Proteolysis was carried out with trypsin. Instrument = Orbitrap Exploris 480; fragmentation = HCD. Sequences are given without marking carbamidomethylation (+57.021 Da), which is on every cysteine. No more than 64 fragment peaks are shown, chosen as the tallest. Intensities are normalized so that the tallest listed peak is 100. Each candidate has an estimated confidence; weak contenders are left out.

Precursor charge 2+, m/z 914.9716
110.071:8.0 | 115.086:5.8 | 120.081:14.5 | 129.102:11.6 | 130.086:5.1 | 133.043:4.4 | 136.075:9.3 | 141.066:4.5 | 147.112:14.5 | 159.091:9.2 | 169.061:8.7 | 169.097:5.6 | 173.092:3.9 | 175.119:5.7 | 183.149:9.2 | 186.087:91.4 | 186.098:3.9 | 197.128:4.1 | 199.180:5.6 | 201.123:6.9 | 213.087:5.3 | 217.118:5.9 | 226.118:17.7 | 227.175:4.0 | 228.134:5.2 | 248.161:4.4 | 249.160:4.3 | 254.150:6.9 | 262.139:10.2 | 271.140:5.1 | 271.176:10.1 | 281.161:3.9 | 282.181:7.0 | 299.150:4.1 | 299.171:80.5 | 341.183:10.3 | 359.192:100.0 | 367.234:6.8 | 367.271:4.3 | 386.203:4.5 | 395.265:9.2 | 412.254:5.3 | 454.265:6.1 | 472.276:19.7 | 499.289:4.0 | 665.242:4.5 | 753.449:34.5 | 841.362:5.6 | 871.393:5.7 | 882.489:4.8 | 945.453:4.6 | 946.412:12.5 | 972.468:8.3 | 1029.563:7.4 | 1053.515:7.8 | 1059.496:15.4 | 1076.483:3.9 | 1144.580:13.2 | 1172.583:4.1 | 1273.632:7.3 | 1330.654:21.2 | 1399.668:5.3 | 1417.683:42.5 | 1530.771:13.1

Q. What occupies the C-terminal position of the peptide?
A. It is lysine (K).

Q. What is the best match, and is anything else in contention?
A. ANLLSGEDFEPALIPDK - 0.99

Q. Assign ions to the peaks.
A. 147.112 [y1 +K] | 262.139 [y2 +D] | 359.192 [y3 +P] | 472.276 [y4 +I] | 753.449 [y7 +PAL] | 882.489 [y8 +E] | 1029.563 [y9 +F] | 1144.580 [y10 +D] | 1273.632 [y11 +E] | 1330.654 [y12 +G] | 1417.683 [y13 +S] | 1530.771 [y14 +L] | 186.087 [b2 +AN] | 299.171 [b3 +L] | 412.254 [b4 +L] | 499.289 [b5 +S] | 1076.483 [b10] | 129.102 [y1-H2O] | 130.086 [y1-NH3] | 341.183 [y3-H2O] | 454.265 [y4-H2O] | 1399.668 [y13-H2O] | 169.061 [b2-NH3] | 281.161 [b3-H2O] | 271.176 [a3] | 169.097 [int(PA)] | 199.180 [int(LL-CO)] | 201.123 [int(LS)] | 213.087 [int(PD)] | 227.175 [int(LL)] | 228.134 [int(NL)] | 282.181 [int(PAL)] | 395.265 [int(PALI)] | 120.081 [immonium F]

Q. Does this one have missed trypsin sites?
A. Zero missed sites.

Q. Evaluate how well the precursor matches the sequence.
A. The deviation from the calculated m/z of 914.9700 is +1.8 ppm.

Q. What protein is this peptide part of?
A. (rape) hypothetical protein (DARMORV10_A06P28440.1, A0A816SMH5, Brassica napus), residues 206 to 222 (not unique: other genes encoding it, 7).

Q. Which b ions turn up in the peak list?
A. b2, b3, b4, b5 and b10.